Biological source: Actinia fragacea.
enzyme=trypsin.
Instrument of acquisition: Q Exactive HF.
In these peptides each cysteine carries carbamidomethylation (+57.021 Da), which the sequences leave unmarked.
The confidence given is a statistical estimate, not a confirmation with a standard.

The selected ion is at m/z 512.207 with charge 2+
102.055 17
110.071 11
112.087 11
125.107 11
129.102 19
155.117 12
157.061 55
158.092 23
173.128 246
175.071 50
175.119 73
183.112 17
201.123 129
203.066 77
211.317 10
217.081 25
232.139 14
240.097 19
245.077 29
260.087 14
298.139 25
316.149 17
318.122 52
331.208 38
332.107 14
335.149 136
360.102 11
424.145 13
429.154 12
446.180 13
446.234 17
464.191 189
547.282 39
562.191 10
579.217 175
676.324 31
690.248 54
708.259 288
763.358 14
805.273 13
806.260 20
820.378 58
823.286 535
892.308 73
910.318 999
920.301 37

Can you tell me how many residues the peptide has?
Residue count: 8.

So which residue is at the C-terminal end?
That is arginine (R).

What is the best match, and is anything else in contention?
ISDEDECR [0.99]

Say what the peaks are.
102.055 -> E immonium, 112.087 -> R-NH3 immonium, 158.092 -> y1-NH3, 173.128 -> a2, 175.119 -> y1, 183.112 -> b2-H2O, 201.123 -> b2, 217.081 -> internal DE-CO, 245.077 -> internal DE, 298.139 -> b3-H2O, 316.149 -> b3, 318.122 -> y2-NH3, 332.107 -> internal SDE, 335.149 -> y2, 360.102 -> internal DED, 446.180 -> y3-H2O, 464.191 -> y3, 562.191 -> y4-NH3, 579.217 -> y4, 690.248 -> y5-H2O, 708.259 -> y5, 805.273 -> y6-H2O, 806.260 -> y6-NH3, 823.286 -> y6, 892.308 -> y7-H2O, 910.318 -> y7
Looks chimeric with: SDGSETDVGR (2+), giving 203.066 -> b2, 232.139 -> y2, 260.087 -> b3, 331.208 -> y3, 446.234 -> y4, 547.282 -> y5, 676.324 -> y6, 763.358 -> y7, 820.378 -> y8